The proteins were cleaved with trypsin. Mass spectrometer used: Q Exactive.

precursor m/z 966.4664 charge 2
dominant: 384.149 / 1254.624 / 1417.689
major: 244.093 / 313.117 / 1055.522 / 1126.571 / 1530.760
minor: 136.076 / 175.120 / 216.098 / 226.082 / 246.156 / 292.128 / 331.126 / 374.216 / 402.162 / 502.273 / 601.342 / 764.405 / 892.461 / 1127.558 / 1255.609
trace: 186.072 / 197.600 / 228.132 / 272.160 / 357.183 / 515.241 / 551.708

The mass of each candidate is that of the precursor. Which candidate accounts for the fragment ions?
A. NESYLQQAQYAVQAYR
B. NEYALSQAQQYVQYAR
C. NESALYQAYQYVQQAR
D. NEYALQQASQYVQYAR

Candidate C, NESALYQAYQYVQQAR. The counts of b and y ions that match are 3 for A, 6 for B, 16 for C and 3 for D.

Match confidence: confident
Ions assigned: y1 (175.120), y2 (246.156), y3 (374.216), y4 (502.273), y5 (601.342), y6 (764.405), y7 (892.461), y8 (1055.522), y9 (1126.571), y10 (1254.624), y11 (1417.689), y12 (1530.760), b2 (244.093), b3 (331.126), b4 (402.162), b5 (515.241), y3-NH3 (357.183), b2-H2O (226.082), b3-H2O (313.117), b4-H2O (384.149), a2 (216.098), VQ internal (228.132), SAL internal (272.160), YQ internal (292.128), imm. Y (136.076)